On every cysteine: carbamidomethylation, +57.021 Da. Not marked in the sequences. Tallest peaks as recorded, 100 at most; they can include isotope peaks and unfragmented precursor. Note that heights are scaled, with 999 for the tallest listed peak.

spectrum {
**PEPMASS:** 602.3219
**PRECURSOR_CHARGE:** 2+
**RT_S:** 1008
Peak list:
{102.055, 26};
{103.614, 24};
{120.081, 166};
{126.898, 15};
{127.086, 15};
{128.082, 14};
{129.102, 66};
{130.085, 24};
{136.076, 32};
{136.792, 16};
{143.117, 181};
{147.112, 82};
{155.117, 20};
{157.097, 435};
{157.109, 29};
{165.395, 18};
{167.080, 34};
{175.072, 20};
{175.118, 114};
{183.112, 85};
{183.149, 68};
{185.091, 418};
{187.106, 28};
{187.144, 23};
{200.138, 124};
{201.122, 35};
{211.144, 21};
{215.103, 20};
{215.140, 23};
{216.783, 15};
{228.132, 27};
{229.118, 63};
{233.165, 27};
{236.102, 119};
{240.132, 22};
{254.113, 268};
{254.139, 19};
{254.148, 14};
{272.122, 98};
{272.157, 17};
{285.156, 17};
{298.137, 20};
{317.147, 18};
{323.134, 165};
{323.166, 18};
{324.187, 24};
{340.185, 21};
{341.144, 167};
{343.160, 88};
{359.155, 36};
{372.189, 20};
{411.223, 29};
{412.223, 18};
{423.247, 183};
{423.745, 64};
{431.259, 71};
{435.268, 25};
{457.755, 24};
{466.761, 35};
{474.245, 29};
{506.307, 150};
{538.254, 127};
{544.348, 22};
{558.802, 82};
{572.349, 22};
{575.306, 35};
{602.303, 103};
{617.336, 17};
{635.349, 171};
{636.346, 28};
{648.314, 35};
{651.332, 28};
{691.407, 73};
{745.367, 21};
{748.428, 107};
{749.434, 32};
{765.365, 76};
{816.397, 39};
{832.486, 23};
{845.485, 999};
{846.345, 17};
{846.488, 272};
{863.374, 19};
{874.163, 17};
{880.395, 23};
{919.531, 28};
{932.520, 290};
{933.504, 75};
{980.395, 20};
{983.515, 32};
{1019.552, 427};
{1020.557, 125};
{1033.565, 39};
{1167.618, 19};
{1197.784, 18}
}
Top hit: SPSSPLEAFIR - 0.99
Modified residues: none
Precursor mass error: -0.2 ppm
Share of listed intensity explained: 66%
Bond coverage: 9 of 10
From protein: Major facilitator superfamily (MFS) profile domain-containing protein (DDB_G0267582, Q55GN9)
Residues: 271-281
Organism: Dictyostelium discoideum
Observed mass: 1202.629 Da
Assigned peaks:
102.055  immonium E
120.081  immonium F
157.097  a2
157.109  y1-18
167.080  b2-18
175.072  int SS
175.118  y1
183.149  int PL-28
185.091  b2
211.144  int PL
254.113  b3-18
272.122  b3
340.185  int PLE
341.144  b4-18
359.155  b4
411.223  int PLEA
412.223  int PLEA isotope
423.247  y7^2+
423.745  y7^2+ isotope
435.268  y3
457.755  y8-18^2+
466.761  y8^2+
506.307  y4
558.802  y10^2+
617.336  y5-18
635.349  y5
636.346  y5 isotope
748.428  y6
749.434  y6 isotope
845.485  y7
846.488  y7 isotope
932.520  y8
1019.552  y9
1020.557  y9 isotope

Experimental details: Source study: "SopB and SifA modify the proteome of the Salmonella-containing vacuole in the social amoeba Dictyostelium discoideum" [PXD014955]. Species listed for the study: Dictyostelium discoideum and Salmonella enterica subsp. enterica serovar Typhimurium str. 14028S. Recorded for this sample: fraction: gel slice 1. Enzyme used for proteolysis: trypsin. Spectra were recorded on Q Exactive using HCD fragmentation.